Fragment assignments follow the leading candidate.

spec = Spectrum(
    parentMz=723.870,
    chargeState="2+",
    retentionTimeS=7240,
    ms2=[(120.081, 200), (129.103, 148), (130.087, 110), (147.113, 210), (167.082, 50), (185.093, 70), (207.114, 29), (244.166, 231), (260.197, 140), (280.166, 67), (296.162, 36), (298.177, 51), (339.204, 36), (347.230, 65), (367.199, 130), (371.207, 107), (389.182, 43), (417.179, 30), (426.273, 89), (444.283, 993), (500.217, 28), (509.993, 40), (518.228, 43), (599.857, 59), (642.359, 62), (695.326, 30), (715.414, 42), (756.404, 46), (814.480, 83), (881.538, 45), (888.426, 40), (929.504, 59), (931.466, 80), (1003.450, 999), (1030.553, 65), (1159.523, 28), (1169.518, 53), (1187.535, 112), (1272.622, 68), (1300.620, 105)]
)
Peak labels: {"y1+ +K": 147.113, "y2+ +L": 260.197, "y3+ +S": 347.230, "y4+ +P": 444.283, "y6+ +RD": 715.414, "y7+ +V": 814.480, "y8+ +D": 929.504, "y9+ +T": 1030.553, "b4+": 417.179, "b5+ +T": 518.228, "b8+ +DVR": 888.426, "b9+ +D": 1003.450, "b11+ +PS": 1187.535, "b12+ +L": 1300.620, "y1-H2O+": 129.103, "y1-NH3+": 130.087, "y4-H2O+": 426.273, "b5-H2O+": 500.217, "b11-H2O+": 1169.518, "a4+": 389.182, "a12+": 1272.622, "int. PS-H2O": 167.082, "int. PS": 185.093, "int. PSL-H2O": 280.166, "int. PSL": 298.177, "int. DVR": 371.207, "immonium F": 120.081}
Candidate: [-17.0265]-QASFTDVRDPSLK - very strong, 99%
Mods: cyclisation to pyroglutamate on the N-terminus
Bond coverage: 9 of 12
Protein: Intermembrane lipid transfer protein VPS13A (VPS13A, Q96RL7)
Residues: 1414-1426
Observed mass: 1445.725 Da

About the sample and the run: Sampled organism(s): Homo sapiens. Cleaved with trypsin. MS2 fragmentation method: HCD.